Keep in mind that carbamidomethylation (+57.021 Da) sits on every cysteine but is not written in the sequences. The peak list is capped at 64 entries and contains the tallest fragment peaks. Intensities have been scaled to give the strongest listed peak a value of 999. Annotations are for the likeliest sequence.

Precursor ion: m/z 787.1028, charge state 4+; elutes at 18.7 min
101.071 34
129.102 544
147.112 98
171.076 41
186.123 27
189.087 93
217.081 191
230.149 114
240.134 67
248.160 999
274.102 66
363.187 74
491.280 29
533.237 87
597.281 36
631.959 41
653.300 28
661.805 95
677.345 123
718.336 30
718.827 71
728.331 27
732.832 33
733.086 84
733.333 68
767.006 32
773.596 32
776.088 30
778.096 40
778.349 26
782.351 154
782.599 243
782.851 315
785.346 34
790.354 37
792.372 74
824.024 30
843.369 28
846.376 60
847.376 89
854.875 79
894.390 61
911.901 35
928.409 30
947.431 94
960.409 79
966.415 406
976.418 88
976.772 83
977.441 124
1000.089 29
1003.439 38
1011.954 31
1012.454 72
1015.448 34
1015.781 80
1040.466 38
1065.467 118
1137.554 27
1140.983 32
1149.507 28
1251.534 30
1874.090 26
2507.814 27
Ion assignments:
147.112: y_1
248.160: y_2
363.187: y_3
491.280: y_4
677.345: y_6
792.372: y_7
1065.467: y_10
533.237: y_10²⁺
597.281: y_11²⁺
661.805: y_12²⁺
790.354: y_14²⁺
854.875: y_15²⁺
947.431: y_17²⁺
631.959: y_17³⁺
1011.954: y_18²⁺
1149.507: y_21²⁺
843.369: y_23³⁺
976.772: y_27³⁺
732.832: y_27⁴⁺
217.081: b_2
274.102: b_3
718.336: b_7
847.376: b_8
1251.534: b_12
718.827: b_14²⁺
911.901: b_17²⁺
976.418: b_18²⁺
1040.466: b_19²⁺
966.415: b_27³⁺
1000.089: b_28³⁺
129.102: y_1-H2O
230.149: y_2-H2O
1003.439: b_10-H2O
189.087: a_2
782.351: precursor-H2O⁴⁺
782.599: precursor-NH3⁴⁺
186.123: GK internal
101.071: imm Q
733.086: y_27⁴⁺ 13C
733.333: y_27⁴⁺ 13C2
782.851: precursor-NH3⁴⁺ 13C
1012.454: y_18²⁺ 13C
First choice: TDGSQKTESSTEGKEQEEKSGEDGEKDTK isolated at M+1, probability 90%
Modifications: none
Bond coverage: 18 of 28
Protein's organism: Homo sapiens
Observed mass: 3144.382 Da (M+1 peak)
Order taken from the database: T1-D2, S4-K6, S9-T11, G13-K14, Q16-E17, S20-E22, G24-E25

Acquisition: The analysed material came from Homo sapiens. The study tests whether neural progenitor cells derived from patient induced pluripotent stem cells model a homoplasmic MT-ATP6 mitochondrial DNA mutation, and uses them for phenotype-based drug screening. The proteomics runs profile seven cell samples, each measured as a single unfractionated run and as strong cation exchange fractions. The sample: method: strong cation exchange fractionation; extract: strong cation exchange peptide fraction; fraction: SCX fraction 3. Proteolysis was carried out with trypsin. How were the ions fragmented? By HCD.